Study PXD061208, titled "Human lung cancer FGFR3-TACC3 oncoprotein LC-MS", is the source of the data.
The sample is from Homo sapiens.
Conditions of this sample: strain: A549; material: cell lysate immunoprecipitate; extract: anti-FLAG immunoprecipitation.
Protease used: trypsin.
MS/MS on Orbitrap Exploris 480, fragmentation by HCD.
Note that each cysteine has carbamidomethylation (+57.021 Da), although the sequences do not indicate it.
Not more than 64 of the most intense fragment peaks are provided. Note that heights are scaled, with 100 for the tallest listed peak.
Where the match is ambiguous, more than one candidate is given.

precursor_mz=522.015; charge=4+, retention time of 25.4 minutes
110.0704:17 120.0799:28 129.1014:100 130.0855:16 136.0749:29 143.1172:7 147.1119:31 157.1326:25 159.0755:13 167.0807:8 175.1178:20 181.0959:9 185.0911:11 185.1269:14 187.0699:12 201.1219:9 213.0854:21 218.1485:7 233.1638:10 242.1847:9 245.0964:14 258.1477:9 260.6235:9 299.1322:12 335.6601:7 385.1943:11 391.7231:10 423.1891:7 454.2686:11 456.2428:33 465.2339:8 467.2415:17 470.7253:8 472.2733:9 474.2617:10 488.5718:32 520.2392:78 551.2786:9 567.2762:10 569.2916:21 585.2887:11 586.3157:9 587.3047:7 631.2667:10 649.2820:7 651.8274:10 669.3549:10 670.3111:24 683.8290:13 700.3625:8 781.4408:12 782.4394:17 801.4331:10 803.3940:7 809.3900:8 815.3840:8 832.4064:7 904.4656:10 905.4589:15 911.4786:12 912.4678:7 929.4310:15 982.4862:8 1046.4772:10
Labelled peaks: 147.11 = y1 +K, 423.19 = y3 +M[Oxidation]E, 520.24 = y4 +P, 260.62 = y4^2, 649.28 = y5 +E, 1046.48 = y9, 242.18 = b2 +KL, 472.27 = b4 +ET, 586.32 = b5 +N, 911.48 = b8 +PDI, 456.24 = b8^2, 669.35 = b12^2, 905.46 = b16^2, 129.10 = y1-H2O, 130.09 = y1-NH3, 585.29 = y5-CH4SO, 631.27 = y5-H2O, 569.29 = b5-NH3, 299.13 = int(PSN)
Candidate peptides:
  KLETNPDIKPSNVEPM[Oxidation]EK: 99%
Modifications: oxidation on M16
Chemical formula: C89H149N23O32S
Backbone bonds with an ion: 11 of 17
Protein: Guanine nucleotide-binding protein-like 3 (GNL3, Q9BVP2)
Taxon: Homo sapiens
Measured neutral mass: 2084.031 Da
Residues whose order the peaks leave open: K1-L2, E3-T4, P6-I8, P10-N12